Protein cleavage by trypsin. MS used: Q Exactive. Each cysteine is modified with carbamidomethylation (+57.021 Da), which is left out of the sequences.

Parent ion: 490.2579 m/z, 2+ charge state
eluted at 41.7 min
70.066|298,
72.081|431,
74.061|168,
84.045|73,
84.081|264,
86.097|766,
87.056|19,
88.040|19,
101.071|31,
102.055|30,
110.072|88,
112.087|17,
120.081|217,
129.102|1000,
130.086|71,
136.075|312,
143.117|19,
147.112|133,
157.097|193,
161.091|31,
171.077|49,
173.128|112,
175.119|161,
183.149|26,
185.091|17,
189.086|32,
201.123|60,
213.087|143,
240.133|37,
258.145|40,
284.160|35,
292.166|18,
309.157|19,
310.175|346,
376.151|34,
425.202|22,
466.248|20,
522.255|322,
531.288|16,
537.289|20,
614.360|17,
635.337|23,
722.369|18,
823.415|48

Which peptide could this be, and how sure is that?
GVTSLPDYK
Posterior probability: 99%
Alternatives: none

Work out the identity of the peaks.
70.066 imm P; 72.081 imm V; 74.061 imm T; 84.081 imm K-NH3; 86.097 imm L/I; 88.040 imm D; 129.102 a2; 130.086 y1-NH3; 136.075 imm Y; 147.112 y1; 157.097 b2; 161.091 int TS-CO; 171.077 int TS-H2O; 173.128 int VT-CO; 185.091 int PD-CO; 189.086 int TS; 201.123 int VT; 213.087 int PD; 240.133 b3-H2O; 258.145 b3; 292.166 y2-H2O; 310.175 y2; 376.151 int PDY; 425.202 y3; 522.255 y4; 635.337 y5; 722.369 y6; 823.415 y7

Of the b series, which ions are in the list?
b2 and b3.

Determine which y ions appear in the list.
y1, y2, y3, y4, y5, y6 and y7.